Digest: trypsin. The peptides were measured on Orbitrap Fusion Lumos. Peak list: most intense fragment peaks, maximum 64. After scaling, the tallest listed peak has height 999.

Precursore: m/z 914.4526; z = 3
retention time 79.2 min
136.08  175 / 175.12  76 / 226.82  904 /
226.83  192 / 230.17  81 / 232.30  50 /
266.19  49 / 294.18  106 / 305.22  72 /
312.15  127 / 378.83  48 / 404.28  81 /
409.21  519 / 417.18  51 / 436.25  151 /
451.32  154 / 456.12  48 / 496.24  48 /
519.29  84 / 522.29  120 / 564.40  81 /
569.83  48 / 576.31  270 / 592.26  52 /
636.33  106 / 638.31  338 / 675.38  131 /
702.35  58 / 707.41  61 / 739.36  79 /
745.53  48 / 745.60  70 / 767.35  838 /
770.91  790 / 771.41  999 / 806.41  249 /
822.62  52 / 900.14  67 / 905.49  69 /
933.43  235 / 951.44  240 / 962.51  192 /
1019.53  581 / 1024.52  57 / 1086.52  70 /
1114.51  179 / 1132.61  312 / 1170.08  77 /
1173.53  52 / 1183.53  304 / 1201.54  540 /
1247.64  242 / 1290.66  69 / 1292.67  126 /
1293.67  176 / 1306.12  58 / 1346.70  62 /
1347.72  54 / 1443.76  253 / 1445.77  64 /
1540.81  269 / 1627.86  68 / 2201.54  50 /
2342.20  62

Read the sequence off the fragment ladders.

Precursor (3+) at m/z 914.4526: neutral mass 2740.336 Da.

Series: y; read from: C-terminus; start: water plus a proton (19.018):
y1 175.12: +156.10 = R
y 519.29: +344.17 = an open gap
y 576.31: +57.02 = G
y 675.38: +99.07 = V
y 806.41: +131.03 = M
y 905.49: +99.08 = V
y 962.51: +57.02 = G
y 1019.53: +57.02 = G
y 1132.61: +113.08 = L/I
y 1247.64: +115.03 = D
y 1346.70: +99.06 = V
y 1443.76: +97.06 = P
y 1540.81: +97.05 = P
y 1627.86: +87.05 = S
Delta mass, final y ion to intact peptide (MH+): 1113.48 = an open gap

b-ion series, N-terminus onward, starting at 1.007 (a proton):
b1 436.25: +435.24 = M with the terminal +304.21
b3 638.31: +202.06 = a gap that fits A + M, or C + V, or D + S (order open)
b4 767.35: +129.04 = E
b6 951.44: +184.09 = a gap that fits P + S (order open)
b7 1114.51: +163.07 = Y
b8 1201.54: +87.03 = S

These steps get as far as (+304.21)-M[202.06]E[184.09]YSPPVDLGGVMVG[344.17]R, leaving the gaps open. L is written for L/I.

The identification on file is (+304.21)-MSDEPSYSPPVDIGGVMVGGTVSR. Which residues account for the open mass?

- SD: calculated 202.059, observed 202.06
- PS: calculated 184.085, observed 184.09
- GTVS: calculated 344.170, observed 344.17
Whole peptide: calculated 2740.337 Da, measured 2740.336.

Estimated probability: 0.99
Marked peaks: 175.12 y1; 519.29 y5; 576.31 y6; 675.38 y7; 806.41 y8; 905.49 y9; 962.51 y10; 1019.53 y11; 1132.61 y12; 1247.64 y13; 1346.70 y14; 1443.76 y15; 1540.81 y16; 770.91 y16++; 1627.86 y17; 436.25 b1; 638.31 b3; 767.35 b4; 951.44 b6; 1114.51 b7; 1201.54 b8; 933.43 b6-H2O; 1183.53 b8-H2O; 739.36 a4; 1173.53 a8; 294.18 PPV internal; 312.15 PVD internal; 409.21 PPVD internal; 522.29 PPVDI internal; 136.08 Imm-Y; 305.22 whole tag; 771.41 y16++ isotope